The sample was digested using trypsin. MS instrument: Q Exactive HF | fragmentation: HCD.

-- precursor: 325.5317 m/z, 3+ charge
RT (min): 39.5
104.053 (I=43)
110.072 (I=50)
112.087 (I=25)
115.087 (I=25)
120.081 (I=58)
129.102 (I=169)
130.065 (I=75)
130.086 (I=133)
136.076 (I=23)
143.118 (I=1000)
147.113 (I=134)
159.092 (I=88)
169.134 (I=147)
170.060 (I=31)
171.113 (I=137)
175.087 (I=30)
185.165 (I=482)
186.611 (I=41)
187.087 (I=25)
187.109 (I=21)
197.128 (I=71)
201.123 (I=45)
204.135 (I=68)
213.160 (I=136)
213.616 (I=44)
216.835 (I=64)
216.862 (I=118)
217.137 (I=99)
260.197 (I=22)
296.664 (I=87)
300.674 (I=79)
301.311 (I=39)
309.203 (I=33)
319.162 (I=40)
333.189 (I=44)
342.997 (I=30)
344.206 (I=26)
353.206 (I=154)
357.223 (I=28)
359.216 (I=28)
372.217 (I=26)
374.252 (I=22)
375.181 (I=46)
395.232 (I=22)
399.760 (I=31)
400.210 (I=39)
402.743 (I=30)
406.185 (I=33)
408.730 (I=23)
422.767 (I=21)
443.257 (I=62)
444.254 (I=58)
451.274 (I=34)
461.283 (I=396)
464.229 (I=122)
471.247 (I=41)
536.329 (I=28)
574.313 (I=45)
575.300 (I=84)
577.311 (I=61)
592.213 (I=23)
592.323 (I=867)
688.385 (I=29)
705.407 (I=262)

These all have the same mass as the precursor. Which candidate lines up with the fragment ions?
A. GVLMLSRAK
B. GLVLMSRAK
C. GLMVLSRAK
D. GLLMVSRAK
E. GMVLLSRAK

Answer B: GLVLMSRAK.

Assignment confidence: 99%
Peak labels: {"imm. M": 104.053, "imm. R-NH3": 112.087, "y1-H2O": 129.102, "y1-NH3": 130.086, "a2": 143.118, "y1": 147.113, "b2": 171.113, "internal LV-CO": 185.165, "y2-NH3": 201.123, "internal LV": 213.160, "y5 2+": 296.664, "y6-H2O 2+": 344.206, "y6 2+": 353.206, "y3-NH3": 357.223, "y3": 374.252, "internal MSR": 375.181, "y7 2+": 402.743, "y4-NH3": 444.254, "y4": 461.283, "y5-H2O": 574.313, "y5-NH3": 575.300, "y5": 592.323, "y6-NH3": 688.385, "y6": 705.407}